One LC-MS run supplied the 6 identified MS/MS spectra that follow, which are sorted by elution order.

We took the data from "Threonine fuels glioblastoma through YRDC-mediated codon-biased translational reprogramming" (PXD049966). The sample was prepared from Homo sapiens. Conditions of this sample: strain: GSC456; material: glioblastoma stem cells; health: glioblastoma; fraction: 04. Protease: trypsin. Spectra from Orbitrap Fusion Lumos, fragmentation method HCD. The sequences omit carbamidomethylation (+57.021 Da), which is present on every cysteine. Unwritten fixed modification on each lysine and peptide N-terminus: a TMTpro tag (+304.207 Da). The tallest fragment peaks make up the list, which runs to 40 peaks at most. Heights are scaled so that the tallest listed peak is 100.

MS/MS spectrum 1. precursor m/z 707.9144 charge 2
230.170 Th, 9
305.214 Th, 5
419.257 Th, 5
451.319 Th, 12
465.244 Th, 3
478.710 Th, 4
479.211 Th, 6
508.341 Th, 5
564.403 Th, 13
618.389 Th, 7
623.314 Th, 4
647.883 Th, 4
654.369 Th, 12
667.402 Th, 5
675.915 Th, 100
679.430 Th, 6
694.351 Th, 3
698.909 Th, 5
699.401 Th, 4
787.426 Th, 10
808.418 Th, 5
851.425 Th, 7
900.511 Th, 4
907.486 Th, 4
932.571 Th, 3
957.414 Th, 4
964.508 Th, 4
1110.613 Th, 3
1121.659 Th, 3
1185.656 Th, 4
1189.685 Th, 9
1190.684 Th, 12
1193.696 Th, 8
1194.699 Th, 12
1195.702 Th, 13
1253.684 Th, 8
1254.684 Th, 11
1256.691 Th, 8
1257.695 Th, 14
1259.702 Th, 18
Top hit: CLTEVGK
Assignment confidence: 90%
Lower-ranked matches: -
Backbone bonds with an ion: 5 of 6
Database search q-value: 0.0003
Organism: Homo sapiens
Peak annotations: y1 at 451.319, y2 at 508.341, y5²⁺ at 419.257, b1 at 465.244, b4 at 808.418, b5 at 907.486, b6 at 964.508, y6-H2O at 932.571, p-H2O²⁺ at 698.909, p-NH3²⁺ at 699.401, intact tag at 305.214

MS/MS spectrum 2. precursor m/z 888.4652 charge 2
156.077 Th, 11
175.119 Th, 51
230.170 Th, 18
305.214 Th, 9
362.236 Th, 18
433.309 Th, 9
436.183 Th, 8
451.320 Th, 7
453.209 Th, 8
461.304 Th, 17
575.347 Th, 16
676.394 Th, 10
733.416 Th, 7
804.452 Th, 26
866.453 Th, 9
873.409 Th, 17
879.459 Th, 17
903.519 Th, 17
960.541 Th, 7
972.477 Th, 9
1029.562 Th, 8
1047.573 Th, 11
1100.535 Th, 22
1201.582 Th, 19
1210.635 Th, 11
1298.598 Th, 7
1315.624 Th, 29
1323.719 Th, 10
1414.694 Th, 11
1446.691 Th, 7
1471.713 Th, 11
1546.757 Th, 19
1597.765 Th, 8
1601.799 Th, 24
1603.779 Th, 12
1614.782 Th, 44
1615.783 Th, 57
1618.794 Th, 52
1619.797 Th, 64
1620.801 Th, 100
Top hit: GVNTGAVGSYIYDR
Assignment confidence: 99%
Lower-ranked matches: -
Backbone bonds with an ion: 12 of 13
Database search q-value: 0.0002
Organism: Homo sapiens
Peak annotations: y1 at 175.119, y3 at 453.209, y7 at 873.409, y8 at 972.477, y10 at 1100.535, y11 at 1201.582, y12 at 1315.624, y13 at 1414.694, b1 at 362.236, b2 at 461.304, b3 at 575.347, b4 at 676.394, b5 at 733.416, b6 at 804.452, b7 at 903.519, b8 at 960.541, b9 at 1047.573, b10 at 1210.635, b11 at 1323.719, b13 at 1601.799, y3-NH3 at 436.183, y12-NH3 at 1298.598, b9-H2O at 1029.562, a2 at 433.309, p-H2O²⁺ at 879.459, intact tag at 305.214

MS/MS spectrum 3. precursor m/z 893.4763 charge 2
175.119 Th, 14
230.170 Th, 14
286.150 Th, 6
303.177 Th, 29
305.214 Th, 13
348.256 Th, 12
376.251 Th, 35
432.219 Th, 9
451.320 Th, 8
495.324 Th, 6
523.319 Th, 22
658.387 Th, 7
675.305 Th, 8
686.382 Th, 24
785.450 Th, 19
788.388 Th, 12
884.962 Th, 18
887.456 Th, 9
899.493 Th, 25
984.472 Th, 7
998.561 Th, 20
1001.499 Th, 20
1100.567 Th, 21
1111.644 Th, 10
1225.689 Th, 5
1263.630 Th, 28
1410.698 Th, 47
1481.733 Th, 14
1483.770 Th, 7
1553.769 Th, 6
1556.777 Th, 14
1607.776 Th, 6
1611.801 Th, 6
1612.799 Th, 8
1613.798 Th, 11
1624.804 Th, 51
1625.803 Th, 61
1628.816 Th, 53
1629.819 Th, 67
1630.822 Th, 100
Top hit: AFYVNVLNEEQR
Assignment confidence: 99%
Lower-ranked matches: -
Backbone bonds with an ion: 11 of 11
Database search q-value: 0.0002
Organism: Homo sapiens
Peak annotations: y1 at 175.119, y2 at 303.177, y3 at 432.219, y5 at 675.305, y6 at 788.388, y7 at 887.456, y8 at 1001.499, y9 at 1100.567, y10 at 1263.630, y11 at 1410.698, b1 at 376.251, b2 at 523.319, b3 at 686.382, b4 at 785.450, b5 at 899.493, b6 at 998.561, b7 at 1111.644, b8 at 1225.689, b10 at 1483.770, y2-NH3 at 286.150, y8-NH3 at 984.472, a1 at 348.256, a2 at 495.324, a3 at 658.387, p-NH3²⁺ at 884.962, intact tag at 305.214

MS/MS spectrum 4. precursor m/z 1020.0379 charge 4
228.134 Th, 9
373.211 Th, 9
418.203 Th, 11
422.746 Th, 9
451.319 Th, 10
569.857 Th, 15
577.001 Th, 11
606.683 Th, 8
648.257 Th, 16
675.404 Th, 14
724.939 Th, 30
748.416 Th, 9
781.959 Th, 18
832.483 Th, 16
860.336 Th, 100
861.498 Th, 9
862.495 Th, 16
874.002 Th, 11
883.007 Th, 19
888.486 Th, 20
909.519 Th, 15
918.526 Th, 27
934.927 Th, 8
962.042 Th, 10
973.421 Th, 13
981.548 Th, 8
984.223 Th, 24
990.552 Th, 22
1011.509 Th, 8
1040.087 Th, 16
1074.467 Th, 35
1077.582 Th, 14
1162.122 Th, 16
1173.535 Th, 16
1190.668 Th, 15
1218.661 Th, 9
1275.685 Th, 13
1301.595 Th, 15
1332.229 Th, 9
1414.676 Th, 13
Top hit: KINSSPNVNTTASGVEDLNIIQVTIPDDDNER
Assignment confidence: 99%
Lower-ranked matches: -
Backbone bonds with an ion: 21 of 31
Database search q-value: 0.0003
Organism: Homo sapiens
Peak annotations: y3 at 418.203, y5 at 648.257, y7 at 860.336, y8 at 973.421, y9 at 1074.467, y10 at 1173.535, y11 at 1301.595, y12 at 1414.676, b5²⁺ at 569.857, b7²⁺ at 675.404, b8²⁺ at 724.939, b9²⁺ at 781.959, b10²⁺ at 832.483, b11²⁺ at 883.007, b12²⁺ at 918.526, b13²⁺ at 962.042, b14²⁺ at 990.552, b15²⁺ at 1040.087, b17²⁺ at 1162.122, b18²⁺ at 1218.661, b19²⁺ at 1275.685, b20²⁺ at 1332.229, b11-H2O²⁺ at 874.002, b12-H2O²⁺ at 909.519, b14-H2O²⁺ at 981.548, internal IN at 228.134

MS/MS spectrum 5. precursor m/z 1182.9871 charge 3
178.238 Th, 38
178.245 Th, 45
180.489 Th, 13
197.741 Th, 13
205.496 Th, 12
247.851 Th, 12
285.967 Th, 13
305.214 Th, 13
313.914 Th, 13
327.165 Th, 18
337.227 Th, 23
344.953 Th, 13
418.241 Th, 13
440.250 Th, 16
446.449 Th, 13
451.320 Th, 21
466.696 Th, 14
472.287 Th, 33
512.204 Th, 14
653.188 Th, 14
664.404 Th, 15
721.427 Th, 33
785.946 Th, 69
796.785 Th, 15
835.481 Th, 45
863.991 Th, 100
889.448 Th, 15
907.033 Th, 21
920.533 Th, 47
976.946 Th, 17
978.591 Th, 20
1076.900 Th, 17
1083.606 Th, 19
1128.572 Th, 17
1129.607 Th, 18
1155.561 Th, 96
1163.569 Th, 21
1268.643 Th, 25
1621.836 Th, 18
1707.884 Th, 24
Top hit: RPLSASLGQLNEVGLPSAAILPDEGAVDLPSR
Assignment confidence: 90%
Lower-ranked matches: -
Backbone bonds with an ion: 10 of 31
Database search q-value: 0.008
Organism: Homo sapiens
Peak annotations: y4 at 472.287, y11 at 1155.561, y12 at 1268.643, y17 at 1707.884, b10²⁺ at 664.404, b11²⁺ at 721.427, b12²⁺ at 785.946, b13²⁺ at 835.481, b14²⁺ at 863.991, b15²⁺ at 920.533, b19²⁺ at 1083.606, internal PSAA at 327.165, internal PSAAI at 440.250, intact tag at 305.214

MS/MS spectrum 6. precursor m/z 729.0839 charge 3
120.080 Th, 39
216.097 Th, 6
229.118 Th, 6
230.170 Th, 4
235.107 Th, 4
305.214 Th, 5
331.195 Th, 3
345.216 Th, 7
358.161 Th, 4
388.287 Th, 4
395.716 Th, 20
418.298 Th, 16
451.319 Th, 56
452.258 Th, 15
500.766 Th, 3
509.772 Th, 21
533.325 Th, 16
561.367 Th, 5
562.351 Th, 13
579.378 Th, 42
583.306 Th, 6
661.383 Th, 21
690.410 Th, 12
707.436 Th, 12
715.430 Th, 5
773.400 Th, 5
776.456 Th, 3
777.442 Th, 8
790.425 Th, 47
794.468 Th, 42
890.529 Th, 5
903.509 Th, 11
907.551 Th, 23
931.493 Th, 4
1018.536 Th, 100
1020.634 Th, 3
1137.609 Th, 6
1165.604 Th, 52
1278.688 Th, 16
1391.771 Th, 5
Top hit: LDQELDFILSQQK
Assignment confidence: 99%
Lower-ranked matches: -
Backbone bonds with an ion: 12 of 12
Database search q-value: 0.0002
Organism: Homo sapiens
Peak annotations: y1 at 451.319, y2 at 579.378, y3 at 707.436, y4 at 794.468, y5 at 907.551, y6 at 1020.634, b1 at 418.298, b2 at 533.325, b3 at 661.383, b4 at 790.425, b5 at 903.509, b6 at 1018.536, b7 at 1165.604, b8 at 1278.688, b9 at 1391.771, y2-H2O at 561.367, y2-NH3 at 562.351, y3-NH3 at 690.410, y4-H2O at 776.456, y4-NH3 at 777.442, y5-NH3 at 890.529, b4-NH3 at 773.400, a7 at 1137.609, internal SQ at 216.097, internal LD at 229.118, internal ELD at 358.161, imm. F at 120.080, intact tag at 305.214